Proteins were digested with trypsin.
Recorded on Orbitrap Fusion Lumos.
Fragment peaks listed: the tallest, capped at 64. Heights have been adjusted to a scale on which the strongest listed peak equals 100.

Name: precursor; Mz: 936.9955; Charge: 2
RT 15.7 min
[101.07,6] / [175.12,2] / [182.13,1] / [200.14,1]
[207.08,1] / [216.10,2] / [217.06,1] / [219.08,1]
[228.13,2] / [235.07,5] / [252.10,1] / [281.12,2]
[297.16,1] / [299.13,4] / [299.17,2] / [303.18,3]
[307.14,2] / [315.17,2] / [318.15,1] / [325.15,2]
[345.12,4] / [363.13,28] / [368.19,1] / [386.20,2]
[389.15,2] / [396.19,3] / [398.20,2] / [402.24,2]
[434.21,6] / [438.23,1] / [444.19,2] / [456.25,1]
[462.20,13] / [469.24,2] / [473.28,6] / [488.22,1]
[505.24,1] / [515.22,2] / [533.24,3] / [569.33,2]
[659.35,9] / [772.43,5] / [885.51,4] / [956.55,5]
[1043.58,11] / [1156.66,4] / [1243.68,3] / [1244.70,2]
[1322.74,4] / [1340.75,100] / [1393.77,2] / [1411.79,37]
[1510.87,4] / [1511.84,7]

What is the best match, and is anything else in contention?
M[+15.9949]SQVAPSLSALIGEAVGAR
Match confidence: 99%

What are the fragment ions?
101.07	imm. Q
175.12	y1
200.14	int. QV-CO
207.08	a2
216.10	int. SQ
217.06	b2-H2O
228.13	int. QV
235.07	b2
297.16	int. SQV-H2O
299.13	b3-CH4SO
299.17	int. QVA
303.18	y3
315.17	int. SQV
345.12	b3-H2O
363.13	b3
386.20	int. SQVA
398.20	b4-CH4SO
402.24	y4
444.19	b4-H2O
456.25	int. PSLSA
462.20	b4
469.24	b5-CH4SO
473.28	y5
505.24	a5
515.22	b5-H2O
533.24	b5
569.33	int. PSLSAL
659.35	y7
772.43	y8
885.51	y9
956.55	y10
1043.58	y11
1156.66	y12
1322.74	y14-H2O
1340.75	y14
1393.77	y15-H2O
1411.79	y15

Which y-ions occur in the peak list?
y1, y3, y4, y5, y7, y8, y9, y10, y11, y12, y14 and y15.

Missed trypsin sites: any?
No missed sites.

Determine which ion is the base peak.
Peak at m/z 1340.75, assigned y14: the last 14 residues (PSLSALIGEAVGAR), charge 1+.

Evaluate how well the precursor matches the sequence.
Compared with the calculated m/z (936.9960), the error amounts to -0.6 ppm.